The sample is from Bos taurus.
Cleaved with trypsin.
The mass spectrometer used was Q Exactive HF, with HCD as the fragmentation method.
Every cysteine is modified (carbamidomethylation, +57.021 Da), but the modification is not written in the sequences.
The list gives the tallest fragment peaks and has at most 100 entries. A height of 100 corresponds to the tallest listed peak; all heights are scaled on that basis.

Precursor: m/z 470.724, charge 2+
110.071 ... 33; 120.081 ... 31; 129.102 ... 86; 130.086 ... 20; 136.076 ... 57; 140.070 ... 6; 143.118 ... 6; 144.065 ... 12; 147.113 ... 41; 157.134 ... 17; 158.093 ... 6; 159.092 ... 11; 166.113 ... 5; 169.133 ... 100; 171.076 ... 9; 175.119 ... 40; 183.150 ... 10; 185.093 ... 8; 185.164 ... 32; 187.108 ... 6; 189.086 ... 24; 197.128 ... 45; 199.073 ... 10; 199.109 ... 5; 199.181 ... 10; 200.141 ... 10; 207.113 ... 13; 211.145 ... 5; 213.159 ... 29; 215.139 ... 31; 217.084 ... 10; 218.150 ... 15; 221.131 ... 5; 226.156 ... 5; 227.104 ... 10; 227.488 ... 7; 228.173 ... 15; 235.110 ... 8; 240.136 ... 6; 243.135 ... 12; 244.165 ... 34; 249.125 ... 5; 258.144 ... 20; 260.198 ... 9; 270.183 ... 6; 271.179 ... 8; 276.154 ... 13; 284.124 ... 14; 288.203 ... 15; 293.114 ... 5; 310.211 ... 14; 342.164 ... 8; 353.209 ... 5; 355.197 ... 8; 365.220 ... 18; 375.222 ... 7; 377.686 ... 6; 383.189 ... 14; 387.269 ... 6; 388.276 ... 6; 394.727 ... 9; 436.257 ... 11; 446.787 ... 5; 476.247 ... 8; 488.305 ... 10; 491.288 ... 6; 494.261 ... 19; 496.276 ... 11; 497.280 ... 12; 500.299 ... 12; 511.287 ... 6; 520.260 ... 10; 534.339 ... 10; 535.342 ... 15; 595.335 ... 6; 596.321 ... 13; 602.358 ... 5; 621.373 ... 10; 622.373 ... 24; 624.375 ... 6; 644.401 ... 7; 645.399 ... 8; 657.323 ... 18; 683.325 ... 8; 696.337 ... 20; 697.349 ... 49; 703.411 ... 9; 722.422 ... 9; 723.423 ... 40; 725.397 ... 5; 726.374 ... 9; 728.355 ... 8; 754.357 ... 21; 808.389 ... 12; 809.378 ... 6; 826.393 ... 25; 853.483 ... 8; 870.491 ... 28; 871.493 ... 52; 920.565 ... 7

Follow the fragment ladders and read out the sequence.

With a charge of 2+, the precursor at m/z 470.724 amounts to 939.433 Da as a neutral molecule.

y ladder from the C-terminus, baseline water + proton = 19.018:
y1 147.113: +128.095 = K
y2 218.150: +71.037 = A
y3 365.220: +147.070 = F
y4 494.261: +129.041 = E
y5 657.323: +163.062 = Y
y6 728.355: +71.032 = A
From the final y ion to the whole peptide (MH+): 212.09 = a gap that fits D + P (order open)

These singly charged ions give only part of the sequence: [212.09]AYEFAK.

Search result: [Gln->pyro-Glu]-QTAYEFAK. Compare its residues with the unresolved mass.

212.09 Da is [Gln->pyro-Glu]-QT, whose residues add up to 212.080.
The peptide's calculated mass is 939.434 Da.

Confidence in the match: near certain, 99%
Explained peaks:
* 120.081 = imm(F)
* 129.102 = y1-H2O
* 130.086 = y1-NH3
* 136.076 = imm(Y)
* 147.113 = y1
* 185.093 = a2
* 200.141 = y2-H2O
* 218.150 = y2
* 284.124 = b3
* 365.220 = y3
* 476.247 = y4-H2O
* 494.261 = y4
* 657.323 = y5
* 728.355 = y6